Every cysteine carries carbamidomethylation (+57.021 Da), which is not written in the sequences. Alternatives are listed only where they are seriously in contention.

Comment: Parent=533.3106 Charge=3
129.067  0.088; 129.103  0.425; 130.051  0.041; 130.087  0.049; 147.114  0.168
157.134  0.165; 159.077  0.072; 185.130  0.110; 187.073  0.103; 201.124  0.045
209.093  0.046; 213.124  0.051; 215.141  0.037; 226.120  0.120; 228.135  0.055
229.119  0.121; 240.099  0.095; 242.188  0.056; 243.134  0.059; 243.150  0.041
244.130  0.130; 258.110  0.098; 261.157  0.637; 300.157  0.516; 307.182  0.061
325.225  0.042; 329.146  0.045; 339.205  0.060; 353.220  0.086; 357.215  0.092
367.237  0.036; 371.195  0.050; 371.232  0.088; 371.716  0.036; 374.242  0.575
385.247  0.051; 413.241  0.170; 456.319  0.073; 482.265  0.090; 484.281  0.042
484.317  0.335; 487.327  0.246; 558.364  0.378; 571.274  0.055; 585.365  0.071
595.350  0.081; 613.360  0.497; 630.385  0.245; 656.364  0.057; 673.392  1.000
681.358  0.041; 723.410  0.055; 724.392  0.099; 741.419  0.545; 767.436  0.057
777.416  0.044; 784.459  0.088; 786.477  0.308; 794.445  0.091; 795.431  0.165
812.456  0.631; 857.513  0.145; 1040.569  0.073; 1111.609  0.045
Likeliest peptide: KLEIEQALDAILNK (99%)
Mods: none
Molecular formula: C71H124N18O23
Mass error: +0.8 ppm
Share of listed intensity explained: 89%
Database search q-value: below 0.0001
Residues the ladder does not order: K1-L2
Fragment annotation: 129.103 [y1-H2O], 130.087 [y1-NH3], 147.114 [y1], 157.134 [internal AL-CO], 159.077 [internal DA-CO], 185.130 [internal AL], 187.073 [internal DA], 201.124 [internal LD-CO], 215.141 [internal LE-CO], 228.135 [internal LN], 229.119 [internal LD], 240.099 [internal EQ-H2O], 242.188 [b2], 243.134 [internal LE], 244.130 [y2-NH3], 258.110 [internal EQ], 261.157 [y2], 300.157 [internal ALD], 307.182 [b5++], 329.146 [internal EQA], 353.220 [b3-H2O], 357.215 [y3-NH3], 371.195 [internal IEQ], 371.232 [b3], 374.242 [y3], 413.241 [internal LDAI], 456.319 [a4], 484.281 [y9-H2O++], 484.317 [b4], 487.327 [y4], 558.364 [y5], 585.365 [a5], 595.350 [b5-H2O], 613.360 [b5], 656.364 [y6-NH3], 673.392 [y6], 723.410 [b6-H2O], 724.392 [b6-NH3], 741.419 [b6], 784.459 [a7], 786.477 [y7], 794.445 [b7-H2O], 795.431 [b7-NH3], 812.456 [b7], 857.513 [y8], 1040.569 [b9], 1111.609 [b10]

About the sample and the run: Digestion protease: trypsin. Instrument: Orbitrap Exploris 480, HCD.